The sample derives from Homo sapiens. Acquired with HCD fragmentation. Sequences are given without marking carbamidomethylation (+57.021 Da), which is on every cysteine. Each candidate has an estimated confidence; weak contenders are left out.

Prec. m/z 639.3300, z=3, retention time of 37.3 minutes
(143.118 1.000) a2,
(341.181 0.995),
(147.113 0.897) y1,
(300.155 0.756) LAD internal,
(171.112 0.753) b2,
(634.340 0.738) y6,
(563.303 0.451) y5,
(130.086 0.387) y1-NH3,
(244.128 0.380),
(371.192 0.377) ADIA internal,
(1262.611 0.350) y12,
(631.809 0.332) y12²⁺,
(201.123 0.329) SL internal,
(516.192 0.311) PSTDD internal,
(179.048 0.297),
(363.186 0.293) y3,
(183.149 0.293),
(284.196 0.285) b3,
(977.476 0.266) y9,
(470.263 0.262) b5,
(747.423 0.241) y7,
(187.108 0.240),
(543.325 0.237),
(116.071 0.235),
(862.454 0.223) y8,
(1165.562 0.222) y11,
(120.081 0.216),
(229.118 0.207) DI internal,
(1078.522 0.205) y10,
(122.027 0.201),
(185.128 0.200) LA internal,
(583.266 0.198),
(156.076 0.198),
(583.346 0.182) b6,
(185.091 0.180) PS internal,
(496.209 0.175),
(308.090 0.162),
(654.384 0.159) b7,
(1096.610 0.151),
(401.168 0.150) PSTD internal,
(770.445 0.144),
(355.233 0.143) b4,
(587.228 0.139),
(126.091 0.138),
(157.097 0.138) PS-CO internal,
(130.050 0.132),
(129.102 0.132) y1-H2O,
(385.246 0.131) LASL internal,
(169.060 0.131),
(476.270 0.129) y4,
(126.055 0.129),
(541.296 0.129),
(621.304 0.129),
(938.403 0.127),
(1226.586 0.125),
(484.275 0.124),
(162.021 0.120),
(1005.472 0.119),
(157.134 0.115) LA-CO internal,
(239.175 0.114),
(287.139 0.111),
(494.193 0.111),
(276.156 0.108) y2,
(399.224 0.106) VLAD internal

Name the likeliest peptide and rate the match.
AVLADIAPSTDDLASLSEK - 90%

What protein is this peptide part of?
Microfibrillar-associated protein 5 (MFAP5, Q13361), residues 60 to 78.